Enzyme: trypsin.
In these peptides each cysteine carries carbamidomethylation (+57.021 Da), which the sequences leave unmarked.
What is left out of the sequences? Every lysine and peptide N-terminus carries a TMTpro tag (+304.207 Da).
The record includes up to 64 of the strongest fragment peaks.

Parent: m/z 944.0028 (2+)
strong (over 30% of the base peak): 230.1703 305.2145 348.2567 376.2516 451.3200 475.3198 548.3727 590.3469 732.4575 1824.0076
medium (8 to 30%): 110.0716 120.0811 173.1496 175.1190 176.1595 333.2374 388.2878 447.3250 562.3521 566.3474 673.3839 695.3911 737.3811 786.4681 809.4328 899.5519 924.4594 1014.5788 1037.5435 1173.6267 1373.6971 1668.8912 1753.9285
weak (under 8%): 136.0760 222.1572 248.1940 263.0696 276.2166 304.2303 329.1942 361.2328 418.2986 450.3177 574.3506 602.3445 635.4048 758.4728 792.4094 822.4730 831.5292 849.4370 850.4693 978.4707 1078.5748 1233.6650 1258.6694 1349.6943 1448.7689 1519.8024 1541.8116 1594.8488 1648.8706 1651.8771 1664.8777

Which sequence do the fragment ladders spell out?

Neutral precursor mass: 1885.991 Da, from m/z 944.0028 at charge 2+.

y series | from C-terminus | start H2O + H+ (19.018):
y1 451.3200: +432.3022 = K(+304.21)
y2 566.3474: +115.0274 = D
y3 695.3911: +129.0437 = E
y4 809.4328: +114.0417 = N
y5 924.4594: +115.0266 = D
y6 1037.5435: +113.0841 = L/I
From the last y ion up to MH+: 849.45 = a stretch that the mass alone does not identify

b series from the N-terminal end, starting value H+ (1.007):
b1 376.2516: +375.2443 = A with the terminal +304.21
b2 475.3198: +99.0682 = V
b3 590.3469: +115.0271 = D
b4 737.3811: +147.0342 = M(+15.99)
b5 850.4693: +113.0882 = L/I
b7 1078.5748: +228.1055 = a gap (could be D + L/I, or E + V, or M + P, or N + N, in either order)

AVDM(ox)LLDNEDK, calculated mass 1885.995 Da, is the peptide that was matched. Caveat: nothing in these steps tells L from I.

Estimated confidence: secure
Ions assigned:
451.32: y(1)
566.35: y(2)
695.39: y(3)
809.43: y(4)
924.46: y(5)
1037.54: y(6)
376.25: b(1)
475.32: b(2)
590.35: b(3)
737.38: b(4)
850.47: b(5)
1078.57: b(7)
792.41: y(4)-NH3
1233.67: y(8)-CH4SO
673.38: b(4)-CH4SO
786.47: b(5)-CH4SO
899.55: b(6)-CH4SO
1014.58: b(7)-CH4SO
348.26: a(1)
447.33: a(2)
562.35: a(3)
822.47: a(5)
263.07: int. DM(ox)
305.21: cleaved tag